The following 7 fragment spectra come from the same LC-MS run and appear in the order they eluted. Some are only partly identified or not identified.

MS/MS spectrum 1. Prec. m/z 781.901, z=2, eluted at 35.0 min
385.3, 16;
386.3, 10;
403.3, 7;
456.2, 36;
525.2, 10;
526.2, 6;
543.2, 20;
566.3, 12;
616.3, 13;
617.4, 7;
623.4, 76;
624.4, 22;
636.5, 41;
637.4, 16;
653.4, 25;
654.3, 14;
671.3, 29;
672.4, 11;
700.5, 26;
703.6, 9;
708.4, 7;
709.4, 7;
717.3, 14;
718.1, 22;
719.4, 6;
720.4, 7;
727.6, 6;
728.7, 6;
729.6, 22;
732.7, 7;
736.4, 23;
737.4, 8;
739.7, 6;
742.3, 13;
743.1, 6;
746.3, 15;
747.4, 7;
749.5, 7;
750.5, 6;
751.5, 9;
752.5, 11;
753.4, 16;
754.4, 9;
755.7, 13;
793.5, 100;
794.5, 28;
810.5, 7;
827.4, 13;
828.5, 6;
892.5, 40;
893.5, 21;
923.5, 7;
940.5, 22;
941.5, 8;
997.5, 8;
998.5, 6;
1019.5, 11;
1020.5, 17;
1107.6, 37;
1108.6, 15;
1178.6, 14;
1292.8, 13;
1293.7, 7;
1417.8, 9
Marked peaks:
- y3, 403.3
- y4, 566.3
- y5, 623.4
- y6, 736.4
- y7, 793.5
- y8, 892.5
- y9, 1020.5
- y10, 1107.6
- y11, 1178.6
- y12, 1292.8
- b4, 456.2
- b5, 543.2
- b6, 671.3
- b8, 827.4
- b9, 940.5
- b10, 997.5
- y6-NH3, 719.4
- b5-H2O, 525.2
- b6-H2O, 653.4
- b7-NH3, 753.4
- b8-NH3, 810.5
- b9-NH3, 923.5
- b3 or y3-H2O, 385.3
- y5 iso1, 624.4
- b6 iso1, 672.4
- y6 iso1, 737.4
- b7-NH3 iso1, 754.4
- y7 iso1, 794.5
- b8 iso1, 828.5
- y8 iso1, 893.5
- b9 iso1, 941.5
- b10 iso1, 998.5
- y10 iso1, 1108.6
- y12 iso1, 1293.7
Call: [Carbamidomethyl]-VNNASQVGLGYQQK, 70%

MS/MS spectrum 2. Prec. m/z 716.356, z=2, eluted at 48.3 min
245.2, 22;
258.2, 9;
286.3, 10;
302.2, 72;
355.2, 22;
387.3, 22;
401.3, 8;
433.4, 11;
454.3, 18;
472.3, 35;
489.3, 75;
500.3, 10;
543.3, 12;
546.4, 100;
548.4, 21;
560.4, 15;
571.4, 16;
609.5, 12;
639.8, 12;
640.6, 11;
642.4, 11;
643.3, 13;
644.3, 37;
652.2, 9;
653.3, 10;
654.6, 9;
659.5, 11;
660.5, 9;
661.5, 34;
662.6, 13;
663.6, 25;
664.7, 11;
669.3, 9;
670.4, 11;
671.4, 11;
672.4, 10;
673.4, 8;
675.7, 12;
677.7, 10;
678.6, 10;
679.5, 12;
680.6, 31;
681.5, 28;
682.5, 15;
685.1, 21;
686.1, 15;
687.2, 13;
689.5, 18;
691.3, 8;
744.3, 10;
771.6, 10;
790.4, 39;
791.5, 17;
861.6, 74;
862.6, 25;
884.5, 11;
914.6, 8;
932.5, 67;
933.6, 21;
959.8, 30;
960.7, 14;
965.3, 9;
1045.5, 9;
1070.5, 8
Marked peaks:
- y4, 433.4
- y5, 548.4
- y6, 661.5
- y7, 790.4
- y8, 861.6
- y9, 932.5
- y10, 1045.5
- y11^2, 609.5
- b3, 387.3
- b4, 500.3
- b5, 571.4
- b6, 642.4
- b7, 771.6
- b8, 884.5
- b10, 1070.5
- y2-NH3, 258.2
- a4, 472.3
- a5, 543.3
- y6 iso1, 662.6
- y7 iso1, 791.5
- y8 iso1, 862.6
- y9 iso1, 933.6
Call: VDD[Carbamidomethyl]LAAELDASQK, 20%; alternatively [Carbamidomethyl]-VDDLAAELDASQK, 10%; alternatively VD[Carbamidomethyl]DLAAELDASQK, 10%
The fragments leave the site open.

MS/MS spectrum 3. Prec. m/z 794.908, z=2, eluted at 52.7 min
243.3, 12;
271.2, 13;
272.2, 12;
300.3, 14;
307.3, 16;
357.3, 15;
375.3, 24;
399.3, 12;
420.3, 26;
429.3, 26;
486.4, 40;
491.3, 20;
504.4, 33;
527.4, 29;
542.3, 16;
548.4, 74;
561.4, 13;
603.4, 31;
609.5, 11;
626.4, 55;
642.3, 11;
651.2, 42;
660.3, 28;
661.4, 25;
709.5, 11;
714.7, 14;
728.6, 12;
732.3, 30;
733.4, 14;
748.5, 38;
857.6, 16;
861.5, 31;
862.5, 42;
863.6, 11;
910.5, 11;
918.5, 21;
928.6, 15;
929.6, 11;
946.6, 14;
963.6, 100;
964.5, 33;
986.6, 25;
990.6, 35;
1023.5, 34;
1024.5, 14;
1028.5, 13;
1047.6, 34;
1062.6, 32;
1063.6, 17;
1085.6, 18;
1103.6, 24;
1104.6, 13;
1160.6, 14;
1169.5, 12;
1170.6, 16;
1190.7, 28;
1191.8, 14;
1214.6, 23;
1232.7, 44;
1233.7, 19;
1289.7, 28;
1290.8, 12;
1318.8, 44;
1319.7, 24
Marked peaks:
- y2, 307.3
- y3, 420.3
- y4, 491.3
- y5, 548.4
- y6, 661.4
- y7, 748.5
- y8, 862.5
- y9, 963.6
- y10, 1062.6
- y11, 1190.7
- y12, 1318.8
- b2, 271.2
- b3, 399.3
- b4, 527.4
- b5, 626.4
- b8, 928.6
- b11, 1169.5
- y9-NH3, 946.6
- b6-H2O, 709.5
- b8-H2O, 910.5
- a2, 243.3
- y8 iso1, 863.6
- b8 iso1, 929.6
- y9 iso1, 964.5
- y10 iso1, 1063.6
- y11 iso1, 1191.8
- y12 iso1, 1319.7
Call: [Carbamidomethyl]-NVQQVTNSIGALC[Carbamidomethyl]K, 60%

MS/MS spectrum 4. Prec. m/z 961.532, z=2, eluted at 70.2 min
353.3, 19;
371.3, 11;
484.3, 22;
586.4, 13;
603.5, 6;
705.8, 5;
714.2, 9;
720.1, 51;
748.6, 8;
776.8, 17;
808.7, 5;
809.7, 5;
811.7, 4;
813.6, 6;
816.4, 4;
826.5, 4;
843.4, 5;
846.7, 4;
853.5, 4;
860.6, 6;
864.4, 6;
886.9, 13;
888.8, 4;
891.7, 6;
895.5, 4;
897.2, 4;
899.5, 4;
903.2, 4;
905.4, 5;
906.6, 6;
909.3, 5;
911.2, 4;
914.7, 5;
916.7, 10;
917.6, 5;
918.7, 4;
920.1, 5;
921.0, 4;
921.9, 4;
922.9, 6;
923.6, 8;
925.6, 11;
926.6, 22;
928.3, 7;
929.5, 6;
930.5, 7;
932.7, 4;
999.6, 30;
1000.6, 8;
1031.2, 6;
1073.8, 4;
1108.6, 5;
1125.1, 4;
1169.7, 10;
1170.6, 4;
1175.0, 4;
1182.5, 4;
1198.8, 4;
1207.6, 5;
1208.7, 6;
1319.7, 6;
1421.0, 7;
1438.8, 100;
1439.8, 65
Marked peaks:
- y6, 603.5
- y10, 999.6
- y12, 1169.7
- y15, 1438.8
- y15^2, 720.1
- y16^2, 776.8
- b3, 371.3
- b4, 484.3
- b9, 923.6
- b13, 1319.7
- y6-NH3, 586.4
- y9-NH3, 925.6
- b3-H2O, 353.3
- b9-H2O, 905.4
- y10 iso1, 1000.6
- y12 iso1, 1170.6
- y15 iso1, 1439.8
Call: [Carbamidomethyl]-VTLIPGDGIGPEISAAVQK, 35%

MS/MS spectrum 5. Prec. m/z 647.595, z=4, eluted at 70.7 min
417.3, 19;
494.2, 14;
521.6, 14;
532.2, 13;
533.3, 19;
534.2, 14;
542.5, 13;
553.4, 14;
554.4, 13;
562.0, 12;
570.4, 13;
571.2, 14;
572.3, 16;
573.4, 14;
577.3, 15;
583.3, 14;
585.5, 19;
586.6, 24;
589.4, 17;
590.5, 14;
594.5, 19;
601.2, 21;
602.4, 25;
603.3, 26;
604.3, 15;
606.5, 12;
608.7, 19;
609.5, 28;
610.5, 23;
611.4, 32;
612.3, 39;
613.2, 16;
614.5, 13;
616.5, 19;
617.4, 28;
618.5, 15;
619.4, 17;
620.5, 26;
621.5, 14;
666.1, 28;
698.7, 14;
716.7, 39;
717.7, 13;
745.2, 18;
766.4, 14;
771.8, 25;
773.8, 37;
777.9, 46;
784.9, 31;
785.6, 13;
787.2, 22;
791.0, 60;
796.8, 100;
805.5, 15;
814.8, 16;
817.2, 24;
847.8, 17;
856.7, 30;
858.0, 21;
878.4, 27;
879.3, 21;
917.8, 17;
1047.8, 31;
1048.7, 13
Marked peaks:
- y5, 614.5
- y11^2, 666.1
- y12^2, 716.7
- y13^2, 773.8
- y14^2, 817.2
- y18^2, 1047.8
- y20^3, 796.8
- b4, 494.2
Call: SIVH[Carbamidomethyl]PSYNSNTLNNDIM[Oxidation]LIKLK, 25%; alternatively [Carbamidomethyl]-SIVHPSYNSNTLNNDIM[Oxidation]LIKLK, 10%
The fragments leave the site open.

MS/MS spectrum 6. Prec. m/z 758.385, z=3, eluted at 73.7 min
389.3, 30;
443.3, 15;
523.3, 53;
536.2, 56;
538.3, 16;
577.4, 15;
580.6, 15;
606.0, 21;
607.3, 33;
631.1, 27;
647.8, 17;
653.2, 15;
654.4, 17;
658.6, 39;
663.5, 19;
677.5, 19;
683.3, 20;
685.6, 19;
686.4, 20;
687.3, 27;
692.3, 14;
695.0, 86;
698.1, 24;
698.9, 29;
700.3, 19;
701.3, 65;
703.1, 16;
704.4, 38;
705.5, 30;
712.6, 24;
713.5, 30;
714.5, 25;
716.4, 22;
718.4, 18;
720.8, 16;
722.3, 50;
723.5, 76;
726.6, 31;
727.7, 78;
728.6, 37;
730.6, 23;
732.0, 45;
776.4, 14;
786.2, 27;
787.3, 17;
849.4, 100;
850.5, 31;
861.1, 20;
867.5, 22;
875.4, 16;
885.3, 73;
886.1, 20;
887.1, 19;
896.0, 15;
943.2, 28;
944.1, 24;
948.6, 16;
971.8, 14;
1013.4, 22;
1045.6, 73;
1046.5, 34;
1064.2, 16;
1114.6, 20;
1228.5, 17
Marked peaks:
- y4, 389.3
- y5, 536.2
- y6, 607.3
- y8, 849.4
- y9, 948.6
- y10, 1045.6
- y10^2, 523.3
- y11^2, 580.6
- y12^2, 631.1
- y13^2, 695.0
- b6, 687.3
- b8, 885.3
- b9, 1013.4
- b10, 1114.6
- b11, 1228.5
- b12^2, 663.5
- b17^2, 943.2
- b20^2, 1064.2
- y7-H2O, 718.4
- b8-H2O, 867.5
- b11-H2O^2, 606.0
- b12-H2O^2, 654.4
- y8 iso1, 850.5
- b8 iso1, 886.1
- y10 iso1, 1046.5
Call: [Carbamidomethyl]-GSLEDQVVQTNPVLEAFGNAK, 30%; alternatively GSLED[Carbamidomethyl]QVVQTNPVLEAFGNAK, 30%; alternatively GSLE[Carbamidomethyl]DQVVQTNPVLEAFGNAK, 10%
The fragments leave the site open.

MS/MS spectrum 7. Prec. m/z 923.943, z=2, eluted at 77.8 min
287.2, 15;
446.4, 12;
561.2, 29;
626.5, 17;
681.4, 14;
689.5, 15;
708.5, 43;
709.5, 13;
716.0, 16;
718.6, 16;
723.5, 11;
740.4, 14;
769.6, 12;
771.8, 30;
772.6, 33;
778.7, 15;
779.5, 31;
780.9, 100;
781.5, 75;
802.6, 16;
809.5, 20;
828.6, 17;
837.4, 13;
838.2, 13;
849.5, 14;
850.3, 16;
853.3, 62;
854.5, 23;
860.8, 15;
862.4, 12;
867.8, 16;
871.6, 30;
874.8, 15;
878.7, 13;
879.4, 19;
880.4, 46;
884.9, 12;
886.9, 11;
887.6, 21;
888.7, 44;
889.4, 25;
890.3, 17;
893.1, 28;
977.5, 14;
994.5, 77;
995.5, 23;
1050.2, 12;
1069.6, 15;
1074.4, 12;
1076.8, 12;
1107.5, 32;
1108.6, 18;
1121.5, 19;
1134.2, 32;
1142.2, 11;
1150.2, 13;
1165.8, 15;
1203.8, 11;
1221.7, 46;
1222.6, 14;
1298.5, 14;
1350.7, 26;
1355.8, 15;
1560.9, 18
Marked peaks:
- y4, 446.4
- y5, 561.2
- y6, 708.5
- y7, 779.5
- y8, 880.4
- y9, 994.5
- y10, 1107.5
- y11, 1221.7
- y12, 1350.7
- y14, 1560.9
- y14^2, 780.9
- y15^2, 838.2
- b2, 287.2
- b5, 626.5
- b6, 740.4
- b7, 853.3
- y8-H2O, 862.4
- y9-NH3, 977.5
- b10-H2O, 1121.5
- b6-NH3 or y13-H2O^2, 723.5
- y6 iso1, 709.5
- b7 iso1, 854.5
- y9 iso1, 995.5
- y10 iso1, 1108.6
- y11 iso1, 1222.6
Call: D[Carbamidomethyl]NPLENLNTAFDVAEK, 60%; alternatively [Carbamidomethyl]-DNPLENLNTAFDVAEK, 25%
The fragments leave the site open.
Taxon: Drosophila melanogaster

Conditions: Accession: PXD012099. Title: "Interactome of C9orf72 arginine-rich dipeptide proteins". Sample organism: Drosophila melanogaster. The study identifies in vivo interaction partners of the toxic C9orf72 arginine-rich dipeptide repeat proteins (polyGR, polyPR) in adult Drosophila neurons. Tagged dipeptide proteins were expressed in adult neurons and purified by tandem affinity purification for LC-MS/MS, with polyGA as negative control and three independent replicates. Tandem affinity purification (protein G/streptavidin GSTAP tag, TEV cleavage) of dipeptide proteins from fly heads; trypsin digestion; C8 tip cleanup; nanoLC C18 90 min gradient; LTQ Orbitrap Velos top-15 DDA with CID; Mascot search. Sample details: material: brain (adult neurons); genotype: elavGS-driven polyPR (90-100 repeats) with GSTAP tag; treatment: bait: polyPR; extract: tandem affinity purification (GSTAP). The peptides come from proteins digested with trypsin. The instrument in this experiment was LTQ Orbitrap Velos; ions were fragmented by CID. Fragment m/z values are accurate only to about 0.5.